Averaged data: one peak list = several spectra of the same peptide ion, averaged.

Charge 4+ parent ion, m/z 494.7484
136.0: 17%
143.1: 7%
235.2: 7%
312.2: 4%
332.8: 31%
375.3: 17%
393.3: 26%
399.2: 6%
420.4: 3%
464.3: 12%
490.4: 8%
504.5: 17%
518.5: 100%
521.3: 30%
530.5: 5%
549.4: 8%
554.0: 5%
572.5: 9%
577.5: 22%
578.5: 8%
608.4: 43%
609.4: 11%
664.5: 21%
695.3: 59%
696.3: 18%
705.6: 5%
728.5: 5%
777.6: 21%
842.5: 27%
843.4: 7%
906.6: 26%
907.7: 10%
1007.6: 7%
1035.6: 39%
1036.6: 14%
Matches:
  RVHIASLEEVFSSGSDDK: firm
PTMs: none
Matched intensity: 87%
Bonds covered: 12 of 17
Residues whose order the peaks leave open: R1-H3, I4-A5, S15-D16, D17-K18
Explained peaks: 464.3 = y4, 521.3 = y5, 608.4 = y6, 695.3 = y7, 842.5 = y8, 393.3 = b3, 577.5 = b5, 664.5 = b6, 332.8 = b6++, 777.6 = b7, 906.6 = b8, 1035.6 = b9, 518.5 = b9++, 728.5 = b13++, 572.5 = b16+++, 375.3 = b3-H2O, 549.4 = a5, 490.4 = prec-H2O++++, 578.5 = b5 isotope, 609.4 = y6 isotope, 696.3 = y7 isotope, 843.4 = y8 isotope, 907.7 = b8 isotope, 1036.6 = b9 isotope

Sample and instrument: Biological source: Zea mays. For these spectra the fragmentation method was HCD. Low-resolution MS/MS; allow 0.5 m/z on fragment masses.